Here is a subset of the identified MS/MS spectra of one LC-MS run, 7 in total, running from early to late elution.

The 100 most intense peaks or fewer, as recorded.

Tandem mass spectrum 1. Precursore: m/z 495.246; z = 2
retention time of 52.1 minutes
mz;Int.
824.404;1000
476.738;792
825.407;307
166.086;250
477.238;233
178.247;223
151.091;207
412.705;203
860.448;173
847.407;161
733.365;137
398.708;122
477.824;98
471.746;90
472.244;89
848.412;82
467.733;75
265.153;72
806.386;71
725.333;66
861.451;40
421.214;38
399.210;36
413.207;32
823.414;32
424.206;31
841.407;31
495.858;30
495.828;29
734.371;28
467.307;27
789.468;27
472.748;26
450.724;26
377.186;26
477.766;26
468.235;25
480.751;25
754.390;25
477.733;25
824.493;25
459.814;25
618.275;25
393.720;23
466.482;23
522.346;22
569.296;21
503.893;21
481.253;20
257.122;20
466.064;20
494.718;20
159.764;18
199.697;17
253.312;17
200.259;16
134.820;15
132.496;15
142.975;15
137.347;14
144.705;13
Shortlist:
#1 AANPHSFVF - 99%
Formula: C47H64N12O12
Bond coverage: 4 of 8
Marked peaks: 166.09 = y1; 265.15 = y2; 733.37 = y6; 847.41 = y7; 424.21 = y7(2+); 257.12 = b3; 725.33 = b7; 824.40 = b8; 412.71 = b8(2+); 450.72 = y8-H2O(2+); 806.39 = b8-H2O; 413.21 = b8(2+) isotope; 734.37 = y6 isotope; 825.41 = b8 isotope; 848.41 = y7 isotope

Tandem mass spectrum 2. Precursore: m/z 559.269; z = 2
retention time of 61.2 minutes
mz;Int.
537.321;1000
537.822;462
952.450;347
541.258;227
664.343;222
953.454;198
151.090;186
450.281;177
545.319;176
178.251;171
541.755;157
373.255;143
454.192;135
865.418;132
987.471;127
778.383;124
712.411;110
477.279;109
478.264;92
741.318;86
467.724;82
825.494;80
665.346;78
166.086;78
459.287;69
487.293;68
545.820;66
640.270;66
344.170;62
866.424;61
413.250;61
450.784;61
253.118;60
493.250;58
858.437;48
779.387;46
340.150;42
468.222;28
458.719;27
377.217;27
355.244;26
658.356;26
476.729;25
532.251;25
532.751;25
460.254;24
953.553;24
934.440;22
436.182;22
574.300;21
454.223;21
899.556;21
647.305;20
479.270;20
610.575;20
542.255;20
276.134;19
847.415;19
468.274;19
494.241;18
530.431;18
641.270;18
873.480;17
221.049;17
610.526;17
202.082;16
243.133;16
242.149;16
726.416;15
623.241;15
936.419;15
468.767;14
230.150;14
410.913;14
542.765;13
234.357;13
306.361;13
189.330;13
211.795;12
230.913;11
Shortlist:
#1 KTFTWNSSF - 99%
Formula: C53H72N12O15
Bond coverage: 7 of 8
Marked peaks: 166.09 = y1; 253.12 = y2; 340.15 = y3; 454.19 = y4; 640.27 = y5; 741.32 = y6; 230.15 = b2; 377.22 = b3; 478.26 = b4; 664.34 = b5; 778.38 = b6; 865.42 = b7; 952.45 = b8; 476.73 = b8(2+); 436.18 = y4-H2O; 623.24 = y5-NH3; 460.25 = b4-H2O; 847.42 = b7-H2O; 934.44 = b8-H2O; 467.72 = b8-H2O(2+); 468.22 = b8-H2O(2+) isotope; 479.27 = b4 isotope; 641.27 = y5 isotope; 665.35 = b5 isotope; 779.39 = b6 isotope; 866.42 = b7 isotope; 953.45 = b8 isotope

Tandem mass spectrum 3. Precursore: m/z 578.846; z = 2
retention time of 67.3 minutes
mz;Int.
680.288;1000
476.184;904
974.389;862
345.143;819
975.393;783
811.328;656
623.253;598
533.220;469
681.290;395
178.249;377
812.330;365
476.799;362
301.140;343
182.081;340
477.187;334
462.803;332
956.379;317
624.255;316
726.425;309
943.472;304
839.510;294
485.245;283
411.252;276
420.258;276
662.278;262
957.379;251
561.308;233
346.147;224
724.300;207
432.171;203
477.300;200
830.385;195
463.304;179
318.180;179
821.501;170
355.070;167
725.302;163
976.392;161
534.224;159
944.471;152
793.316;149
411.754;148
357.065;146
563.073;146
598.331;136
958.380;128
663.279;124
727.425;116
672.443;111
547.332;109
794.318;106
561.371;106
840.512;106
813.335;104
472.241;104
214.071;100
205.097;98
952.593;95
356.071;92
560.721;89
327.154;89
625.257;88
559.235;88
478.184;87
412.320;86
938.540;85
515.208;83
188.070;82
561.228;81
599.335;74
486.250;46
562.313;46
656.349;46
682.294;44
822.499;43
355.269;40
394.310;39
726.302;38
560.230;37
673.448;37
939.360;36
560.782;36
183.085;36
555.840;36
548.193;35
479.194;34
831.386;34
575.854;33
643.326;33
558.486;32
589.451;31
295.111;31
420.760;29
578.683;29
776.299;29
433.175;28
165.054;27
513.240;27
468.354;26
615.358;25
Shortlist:
#1 RGVGDIKILW - 99%
Formula: C54H89N15O13
Bond coverage: 5 of 9
Marked peaks: 205.10 = y1; 318.18 = y2; 672.44 = y5; 485.25 = b5; 598.33 = b6; 726.43 = b7; 839.51 = b8; 420.26 = b8(2+); 952.59 = b9; 476.80 = b9(2+); 821.50 = b8-H2O; 411.25 = b8-H2O(2+); 411.75 = b8-H2O(2+) isotope; 420.76 = b8(2+) isotope; 477.30 = b9(2+) isotope; 486.25 = b5 isotope; 599.34 = b6 isotope; 673.45 = y5 isotope; 727.43 = b7 isotope; 822.50 = b8-H2O isotope; 840.51 = b8 isotope
Likely co-fragmented peptide: SSEQTFMYY, charge 2, m/z 578.24; its peaks: 182.08 = y1; 345.14 = y2; 432.17 = b4; 476.18 = y3; 533.22 = b5; 623.25 = y4; 680.29 = b6; 724.30 = y5; 811.33 = b7; 974.39 = b8

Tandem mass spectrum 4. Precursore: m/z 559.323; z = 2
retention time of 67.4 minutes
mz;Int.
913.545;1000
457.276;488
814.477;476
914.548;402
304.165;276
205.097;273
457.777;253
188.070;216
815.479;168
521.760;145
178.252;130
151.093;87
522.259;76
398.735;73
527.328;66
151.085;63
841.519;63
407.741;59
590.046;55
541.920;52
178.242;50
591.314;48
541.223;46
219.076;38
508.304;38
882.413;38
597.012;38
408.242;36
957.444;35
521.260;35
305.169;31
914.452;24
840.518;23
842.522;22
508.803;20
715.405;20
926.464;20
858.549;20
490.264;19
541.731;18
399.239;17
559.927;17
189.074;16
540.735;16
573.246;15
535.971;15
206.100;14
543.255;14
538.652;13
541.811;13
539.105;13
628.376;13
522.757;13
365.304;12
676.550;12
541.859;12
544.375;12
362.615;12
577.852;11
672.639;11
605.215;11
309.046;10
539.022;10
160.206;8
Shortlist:
#1 RASLVTSVVW - 99%
Formula: C51H84N14O14
Bond coverage: 5 of 9
Marked peaks: 205.10 = y1; 304.17 = y2; 490.26 = y4; 591.31 = y5; 527.33 = b5; 628.38 = b6; 715.41 = b7; 814.48 = b8; 407.74 = b8(2+); 913.55 = b9; 457.28 = b9(2+); 398.74 = b8-H2O(2+); 206.10 = y1 isotope; 305.17 = y2 isotope; 399.24 = b8-H2O(2+) isotope; 408.24 = b8(2+) isotope; 457.78 = b9(2+) isotope; 815.48 = b8 isotope; 914.55 = b9 isotope

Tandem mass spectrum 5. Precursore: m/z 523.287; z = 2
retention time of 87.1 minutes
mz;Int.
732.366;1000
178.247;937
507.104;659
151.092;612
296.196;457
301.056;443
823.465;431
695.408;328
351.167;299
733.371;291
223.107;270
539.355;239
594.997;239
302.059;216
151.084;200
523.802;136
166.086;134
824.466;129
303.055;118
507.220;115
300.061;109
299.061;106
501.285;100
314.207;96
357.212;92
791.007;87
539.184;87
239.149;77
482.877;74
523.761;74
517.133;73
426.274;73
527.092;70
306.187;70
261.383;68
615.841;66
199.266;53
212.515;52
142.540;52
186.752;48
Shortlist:
#1 ISLPNGLQGF - 90%
Formula: C48H76N12O14
Bond coverage: 4 of 9
Marked peaks: 166.09 = y1; 223.11 = y2; 351.17 = y3; 732.37 = y7; 314.21 = b3; 695.41 = b7; 823.47 = b8; 296.20 = b3-H2O; 733.37 = y7 isotope; 824.47 = b8 isotope

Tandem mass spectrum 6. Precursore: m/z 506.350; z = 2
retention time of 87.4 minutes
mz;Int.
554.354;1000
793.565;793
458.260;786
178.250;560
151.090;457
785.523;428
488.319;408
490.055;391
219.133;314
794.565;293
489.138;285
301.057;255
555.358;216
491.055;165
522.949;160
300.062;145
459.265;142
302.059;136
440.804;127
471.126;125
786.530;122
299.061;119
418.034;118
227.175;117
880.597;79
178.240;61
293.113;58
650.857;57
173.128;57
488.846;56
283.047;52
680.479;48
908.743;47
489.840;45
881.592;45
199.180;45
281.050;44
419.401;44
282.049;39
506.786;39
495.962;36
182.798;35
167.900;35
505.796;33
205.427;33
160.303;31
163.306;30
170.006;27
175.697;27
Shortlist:
#1 ILRAILLSL - 98%
Formula: C48H90N12O11
Bond coverage: 4 of 8
Marked peaks: 219.13 = y2; 785.52 = y7; 227.18 = b2; 680.48 = b6; 793.57 = b7; 880.60 = b8; 440.80 = b8(2+); 199.18 = a2; 786.53 = y7 isotope; 794.57 = b7 isotope

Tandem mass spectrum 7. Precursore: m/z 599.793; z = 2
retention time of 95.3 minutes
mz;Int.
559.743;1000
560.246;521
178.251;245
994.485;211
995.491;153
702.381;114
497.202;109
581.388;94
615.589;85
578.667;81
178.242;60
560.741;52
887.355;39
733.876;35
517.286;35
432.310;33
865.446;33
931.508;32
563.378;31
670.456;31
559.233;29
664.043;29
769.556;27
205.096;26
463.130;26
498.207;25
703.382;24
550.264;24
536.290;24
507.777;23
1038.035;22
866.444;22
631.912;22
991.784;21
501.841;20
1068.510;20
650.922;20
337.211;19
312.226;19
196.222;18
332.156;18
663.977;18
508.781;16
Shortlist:
#1 VVLADGFYEW - 90%
Formula: C59H79N11O16
Bond coverage: 4 of 9
Marked peaks: 205.10 = y1; 497.20 = y3; 887.36 = y7; 312.23 = b3; 702.38 = b7; 865.45 = b8; 994.49 = b9; 498.21 = y3 isotope; 703.38 = b7 isotope; 866.44 = b8 isotope; 995.49 = b9 isotope

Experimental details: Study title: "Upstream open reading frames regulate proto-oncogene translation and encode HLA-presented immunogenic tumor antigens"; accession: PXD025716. Sample: Homo sapiens. Immunopeptidome study searching for HLA class I ligands derived from upstream open reading frames (uORFs) in malignant and benign tissues to find tumor-associated antigens. This deposit holds only benign CD34-enriched hematopoietic progenitor cells from five donors, each measured in 3 to 5 technical replicate injections. Recorded for this sample: material: CD34-enriched hematopoietic progenitor cells from mobilized blood; clinical group: benign (no hematological malignancy); extract: HLA class I peptides (W6/32 immunoaffinity); method: nano-LC-MS/MS, Orbitrap Fusion Lumos, CID, positive. No enzymatic digestion preceded the measurement of these peptides. Peptide fragmentation: CID.